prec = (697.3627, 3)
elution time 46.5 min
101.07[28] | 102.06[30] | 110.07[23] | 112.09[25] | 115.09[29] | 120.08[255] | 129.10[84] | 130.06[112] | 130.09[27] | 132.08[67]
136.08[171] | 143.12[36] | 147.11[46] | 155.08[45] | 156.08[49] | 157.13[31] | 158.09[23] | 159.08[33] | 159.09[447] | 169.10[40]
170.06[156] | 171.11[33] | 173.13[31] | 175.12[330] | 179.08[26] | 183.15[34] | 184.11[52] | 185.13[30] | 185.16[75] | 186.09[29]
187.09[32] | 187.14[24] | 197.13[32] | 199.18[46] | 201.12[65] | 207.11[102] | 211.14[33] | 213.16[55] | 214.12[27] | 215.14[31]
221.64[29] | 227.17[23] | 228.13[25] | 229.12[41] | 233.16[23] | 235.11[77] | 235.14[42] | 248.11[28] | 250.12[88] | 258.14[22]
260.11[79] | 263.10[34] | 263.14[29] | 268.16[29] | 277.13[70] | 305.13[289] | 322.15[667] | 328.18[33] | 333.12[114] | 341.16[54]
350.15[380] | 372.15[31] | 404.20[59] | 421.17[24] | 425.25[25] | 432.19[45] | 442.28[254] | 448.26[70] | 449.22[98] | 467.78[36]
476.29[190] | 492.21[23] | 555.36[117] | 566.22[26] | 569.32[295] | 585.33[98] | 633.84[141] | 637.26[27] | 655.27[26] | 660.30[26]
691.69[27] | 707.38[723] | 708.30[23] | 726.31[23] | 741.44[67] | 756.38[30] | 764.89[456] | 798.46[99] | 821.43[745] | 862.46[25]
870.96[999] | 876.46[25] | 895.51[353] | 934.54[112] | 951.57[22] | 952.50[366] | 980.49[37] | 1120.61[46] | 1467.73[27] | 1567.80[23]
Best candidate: WYVLDFEGEPLRPLAER
How sure: 0.99
Precursor mass error: +1.4 ppm; Matched intensity: 68%; Bond coverage: 11 of 16; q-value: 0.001; Observed mass: 2089.066 Da
Identified fragments: 175.12 y1 +R; 585.33 y5; 741.44 y6 +R; 951.57 y8 +PL; 476.29 y8^2; 569.32 y10^2 +GE; 633.84 y11^2 +E; 707.38 y12^2 +F; 764.89 y13^2 +D; 821.43 y14^2 +L; 870.96 y15^2 +V; 952.50 y16^2 +Y; 350.15 b2 +WY; 449.22 b3 +V; 158.09 y1-NH3; 934.54 y8-NH3; 467.78 y8-NH3^2; 1120.61 y10-NH3; 756.38 y13-NH3^2; 862.46 y15-NH3^2; 322.15 a2; 691.69 parent-NH3^3; 157.13 int(LA-CO); 183.15 int(PL-CO); 185.13 int(LA); 185.16 int(VL-CO); 201.12 int(LD-CO); 211.14 int(PL); 213.16 int(VL); 229.12 int(LD); 235.11 int(DF-CO); 235.14 int(YV-CO); 263.10 int(DF); 263.14 int(YV); 328.18 int(VLD); 102.06 imm. E; 112.09 imm. R-NH3; 120.08 imm. F; 136.08 imm. Y; 159.09 imm. W

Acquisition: Experimental condition: organism: Homo sapiens; material: ancient dental calculus; protein fraction: insoluble (GuHCl). Enzymatic digestion was performed using trypsin.